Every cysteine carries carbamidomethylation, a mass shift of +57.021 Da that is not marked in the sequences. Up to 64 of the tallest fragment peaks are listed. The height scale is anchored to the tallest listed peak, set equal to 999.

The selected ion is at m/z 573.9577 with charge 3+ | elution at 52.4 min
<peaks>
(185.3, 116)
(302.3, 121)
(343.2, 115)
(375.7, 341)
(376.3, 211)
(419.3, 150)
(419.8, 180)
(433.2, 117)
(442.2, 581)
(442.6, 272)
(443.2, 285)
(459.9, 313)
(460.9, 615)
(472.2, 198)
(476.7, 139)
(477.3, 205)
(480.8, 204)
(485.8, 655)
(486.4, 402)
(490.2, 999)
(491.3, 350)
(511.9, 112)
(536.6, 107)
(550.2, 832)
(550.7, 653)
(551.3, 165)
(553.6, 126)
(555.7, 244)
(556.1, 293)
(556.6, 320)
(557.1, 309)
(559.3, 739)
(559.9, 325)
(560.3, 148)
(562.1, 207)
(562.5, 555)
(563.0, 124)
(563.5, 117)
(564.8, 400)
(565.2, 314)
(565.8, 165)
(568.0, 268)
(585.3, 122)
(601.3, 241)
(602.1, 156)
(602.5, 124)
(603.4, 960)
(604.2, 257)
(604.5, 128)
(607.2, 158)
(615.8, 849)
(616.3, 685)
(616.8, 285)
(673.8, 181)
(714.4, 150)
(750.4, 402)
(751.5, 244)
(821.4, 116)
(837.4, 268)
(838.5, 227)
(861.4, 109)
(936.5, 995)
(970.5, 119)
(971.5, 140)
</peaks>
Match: KLDDPENASFLDSIR
Confidence: 99%
Elemental formula: C74H118N20O27
Calculated monoisotopic mass: 1718.8475 Da
Precursor error: +2.2 ppm
Explained intensity: 37%
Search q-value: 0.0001
Observed mass: 1718.851 Da
Peaks accounted for:
mz,ion
302.3,y5 2+
375.7,y6 2+
419.3,y7 2+
442.2,b8 2+
472.2,b4
485.8,b9 2+
490.2,y4
491.3,y4 13C
511.9,y9 2+
559.3,b10 2+
585.3,y5-H2O
603.4,y5
604.2,y5 13C
615.8,b11 2+
750.4,y6
751.5,y6 13C
837.4,y7
970.5,b9

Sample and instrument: The biological source of the sample is Arabidopsis thaliana. Sample details: strain: Col-0; material: seedlings; time: 12 days growth; extract: Strep-Tactin affinity purification of TST-AGO1 complexes. For digestion, trypsin was used. Setup: Orbitrap Fusion, CID. Expect fragment mass errors of up to 0.5 m/z.